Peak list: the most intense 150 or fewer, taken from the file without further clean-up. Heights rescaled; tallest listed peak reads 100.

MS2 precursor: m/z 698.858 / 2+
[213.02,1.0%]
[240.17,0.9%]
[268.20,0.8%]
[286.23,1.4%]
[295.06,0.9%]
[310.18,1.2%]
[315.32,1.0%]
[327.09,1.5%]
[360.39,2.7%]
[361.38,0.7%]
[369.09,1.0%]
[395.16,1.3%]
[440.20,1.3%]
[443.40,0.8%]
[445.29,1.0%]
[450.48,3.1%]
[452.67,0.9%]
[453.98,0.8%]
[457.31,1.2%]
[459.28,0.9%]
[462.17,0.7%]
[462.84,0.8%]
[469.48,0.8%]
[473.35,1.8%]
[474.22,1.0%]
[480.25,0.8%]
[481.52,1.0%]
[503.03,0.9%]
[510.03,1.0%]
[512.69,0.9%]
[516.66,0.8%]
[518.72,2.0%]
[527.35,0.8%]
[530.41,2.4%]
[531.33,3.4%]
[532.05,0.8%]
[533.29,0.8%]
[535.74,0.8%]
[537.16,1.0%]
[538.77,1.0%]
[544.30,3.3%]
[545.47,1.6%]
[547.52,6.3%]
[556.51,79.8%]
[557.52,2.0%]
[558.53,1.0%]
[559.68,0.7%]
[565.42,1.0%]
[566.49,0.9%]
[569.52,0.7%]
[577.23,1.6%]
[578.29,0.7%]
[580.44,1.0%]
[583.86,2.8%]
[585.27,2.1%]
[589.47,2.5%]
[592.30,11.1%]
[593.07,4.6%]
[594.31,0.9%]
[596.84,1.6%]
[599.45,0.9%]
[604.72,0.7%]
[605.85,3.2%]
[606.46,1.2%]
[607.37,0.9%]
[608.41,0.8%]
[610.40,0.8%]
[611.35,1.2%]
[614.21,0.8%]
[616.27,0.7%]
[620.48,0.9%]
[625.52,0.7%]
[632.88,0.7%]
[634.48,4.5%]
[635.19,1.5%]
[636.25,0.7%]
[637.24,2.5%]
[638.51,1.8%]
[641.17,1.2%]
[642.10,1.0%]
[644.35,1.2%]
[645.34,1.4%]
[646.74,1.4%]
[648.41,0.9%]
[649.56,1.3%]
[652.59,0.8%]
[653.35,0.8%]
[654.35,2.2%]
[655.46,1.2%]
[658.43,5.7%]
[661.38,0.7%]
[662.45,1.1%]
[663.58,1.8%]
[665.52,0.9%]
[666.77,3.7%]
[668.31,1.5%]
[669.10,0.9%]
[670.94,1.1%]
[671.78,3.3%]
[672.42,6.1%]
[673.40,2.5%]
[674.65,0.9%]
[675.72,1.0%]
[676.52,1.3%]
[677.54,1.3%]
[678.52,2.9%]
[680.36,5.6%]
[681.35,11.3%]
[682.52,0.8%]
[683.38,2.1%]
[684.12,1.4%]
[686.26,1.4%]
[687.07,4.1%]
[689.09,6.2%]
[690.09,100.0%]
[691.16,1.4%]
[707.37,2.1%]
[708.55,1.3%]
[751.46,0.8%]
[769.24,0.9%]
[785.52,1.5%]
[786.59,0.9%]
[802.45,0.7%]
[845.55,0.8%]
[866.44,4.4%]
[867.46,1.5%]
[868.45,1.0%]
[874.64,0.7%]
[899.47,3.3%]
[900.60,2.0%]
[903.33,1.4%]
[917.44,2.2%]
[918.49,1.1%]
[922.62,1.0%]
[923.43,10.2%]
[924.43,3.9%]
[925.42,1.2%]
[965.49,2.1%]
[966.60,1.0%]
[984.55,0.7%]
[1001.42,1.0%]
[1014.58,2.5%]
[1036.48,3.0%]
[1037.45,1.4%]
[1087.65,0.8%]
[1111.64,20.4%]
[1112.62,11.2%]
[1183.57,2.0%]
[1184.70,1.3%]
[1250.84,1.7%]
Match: EGVPDNIKSFYK
Reliability: almost certain
PTMs: none
Monoisotopic mass: 1395.7034 Da
Cleavages seen: 7 of 11
Protein: Dedicator of cytokinesis protein 4 (Dock4, P59764)
Peak assignments: [(544.30, "y(4)"), (672.42, "y(5)"), (899.47, "y(7)"), (450.48, "y(7)^2"), (1014.58, "y(8)"), (1111.64, "y(9)"), (556.51, "y(9)^2"), (605.85, "y(10)^2"), (634.48, "y(11)^2"), (654.35, "y(5)-18"), (707.37, "b(7)-18"), (923.43, "b(9)-17"), (690.09, "p-18^2"), (545.47, "y(4) iso1"), (655.46, "y(5)-18 iso1"), (673.40, "y(5) iso1"), (900.60, "y(7) iso1"), (924.43, "b(9)-17 iso1"), (1112.62, "y(9) iso1")]

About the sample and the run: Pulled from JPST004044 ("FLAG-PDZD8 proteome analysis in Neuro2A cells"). Taxonomy: Mus musculus. The study identifies proteins that associate with PDZD8 in mouse neuroblastoma Neuro2A cells. FLAG-PDZD8 complexes were immunopurified from cells stably expressing FLAG-PDZD8 or a control vector, and peptides found in the control were subtracted to define PDZD8 interactors. Recorded for this sample: strain: Neuro2A; material: cells; extract: FLAG immunoprecipitate. The protein sample was treated with trypsin for digestion. Measurements were performed with LTQ Orbitrap as the instrument. Expect fragment mass errors of up to 0.5 m/z.